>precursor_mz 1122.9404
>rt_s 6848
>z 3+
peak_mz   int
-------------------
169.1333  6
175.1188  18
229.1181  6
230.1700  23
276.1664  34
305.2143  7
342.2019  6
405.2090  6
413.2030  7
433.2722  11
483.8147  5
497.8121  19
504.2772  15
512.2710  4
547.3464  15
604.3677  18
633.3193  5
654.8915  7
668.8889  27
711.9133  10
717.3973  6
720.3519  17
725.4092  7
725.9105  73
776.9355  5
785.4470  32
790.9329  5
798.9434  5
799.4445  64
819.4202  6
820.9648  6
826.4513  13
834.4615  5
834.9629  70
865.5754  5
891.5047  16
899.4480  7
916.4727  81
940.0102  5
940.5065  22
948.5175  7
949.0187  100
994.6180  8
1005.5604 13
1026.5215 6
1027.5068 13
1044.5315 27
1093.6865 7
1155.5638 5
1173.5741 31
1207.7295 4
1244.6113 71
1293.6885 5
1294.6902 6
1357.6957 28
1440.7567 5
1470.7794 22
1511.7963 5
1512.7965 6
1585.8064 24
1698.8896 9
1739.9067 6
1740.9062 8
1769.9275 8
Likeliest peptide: (+304.21)-QK(+304.21)EVNENFAIDLIAEQPVSEVETR (99%)
PTMs: a TMTpro tag on the N-terminus and a TMTpro tag on K2
Formula: C135[13C]14H242N34[15N]4O49
Explained intensity: 86%
Cleavages seen: 23 of 23
Protein's organism: Homo sapiens
Precursor neutral mass: 3365.799 Da
Order not fixed by the main ion series: none
Annotation:
- 175.1188: y1
- 276.1664: y2
- 405.2090: y3
- 504.2772: y4
- 633.3193: y5
- 720.3519: y6
- 819.4202: y7
- 916.4727: y8
- 1044.5315: y9
- 1173.5741: y10
- 1244.6113: y11
- 1357.6957: y12
- 1470.7794: y13
- 1585.8064: y14
- 1698.8896: y15
- 1769.9275: y16
- 433.2722: b1
- 865.5754: b2
- 994.6180: b3
- 497.8121: b3²⁺
- 1093.6865: b4
- 547.3464: b4²⁺
- 1207.7295: b5
- 604.3677: b5²⁺
- 668.8889: b6²⁺
- 725.9105: b7²⁺
- 799.4445: b8²⁺
- 834.9629: b9²⁺
- 891.5047: b10²⁺
- 949.0187: b11²⁺
- 1005.5604: b12²⁺
- 899.4480: y8-NH3
- 1026.5215: y9-H2O
- 1027.5068: y9-NH3
- 1155.5638: y10-H2O
- 717.3973: b7-NH3²⁺
- 790.9329: b8-NH3²⁺
- 826.4513: b9-NH3²⁺
- 940.0102: b11-H2O²⁺
- 940.5065: b11-NH3²⁺
- 229.1181: internal EV
- 342.2019: internal IDL
- 413.2030: internal PVSE
- 512.2710: internal PVSEV
- 305.2143: cleaved tag

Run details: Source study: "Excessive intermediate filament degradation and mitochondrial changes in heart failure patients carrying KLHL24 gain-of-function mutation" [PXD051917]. The sample is from Homo sapiens. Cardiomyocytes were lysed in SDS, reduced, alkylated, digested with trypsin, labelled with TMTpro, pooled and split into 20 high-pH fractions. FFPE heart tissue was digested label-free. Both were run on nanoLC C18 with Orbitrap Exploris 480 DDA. The sample was digested using trypsin. How were the spectra acquired? On Orbitrap Exploris 480, using HCD.